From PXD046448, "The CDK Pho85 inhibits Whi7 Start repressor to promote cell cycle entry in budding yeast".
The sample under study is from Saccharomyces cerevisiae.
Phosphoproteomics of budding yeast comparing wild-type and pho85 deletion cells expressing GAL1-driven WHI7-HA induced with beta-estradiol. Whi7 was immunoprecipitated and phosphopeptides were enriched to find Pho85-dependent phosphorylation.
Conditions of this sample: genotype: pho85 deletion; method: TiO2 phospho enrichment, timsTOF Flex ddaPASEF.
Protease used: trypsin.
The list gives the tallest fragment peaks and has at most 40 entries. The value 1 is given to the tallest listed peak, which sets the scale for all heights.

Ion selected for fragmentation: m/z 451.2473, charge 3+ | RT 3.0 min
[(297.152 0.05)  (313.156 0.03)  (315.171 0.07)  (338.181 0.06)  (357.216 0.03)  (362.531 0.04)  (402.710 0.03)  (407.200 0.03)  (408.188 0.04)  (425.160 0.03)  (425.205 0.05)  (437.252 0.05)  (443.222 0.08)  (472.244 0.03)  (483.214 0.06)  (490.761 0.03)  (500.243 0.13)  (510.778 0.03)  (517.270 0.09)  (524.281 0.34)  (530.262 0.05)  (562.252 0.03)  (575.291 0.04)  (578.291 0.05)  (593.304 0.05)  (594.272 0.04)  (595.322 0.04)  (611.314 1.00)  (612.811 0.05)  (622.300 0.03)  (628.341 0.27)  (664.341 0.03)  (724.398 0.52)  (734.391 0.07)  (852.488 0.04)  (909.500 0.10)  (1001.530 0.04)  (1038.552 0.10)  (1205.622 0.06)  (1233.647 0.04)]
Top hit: KGQEGKISSVYR [confident, 99%]
Modifications: none
Theoretical neutral mass: 1350.7256 Da
Precursor mass error: -4.1 ppm
Matched intensity: 76%
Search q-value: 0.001
Measured neutral mass: 1350.720 Da
Order not fixed by the main ion series: K1-Q3, Y11-R12
Peak assignments: 297.152 b3-NH3 | 338.181 y2 | 437.252 y3 | 443.222 b4 | 483.214 b5-NH3 | 500.243 b5 | 510.778 y9-H2O++ | 524.281 y4 | 575.291 y10-NH3++ | 593.304 y5-H2O | 611.314 y5 | 628.341 b6 | 724.398 y6 | 852.488 y7 | 909.500 y8 | 1038.552 y9 | 1205.622 y11-H2O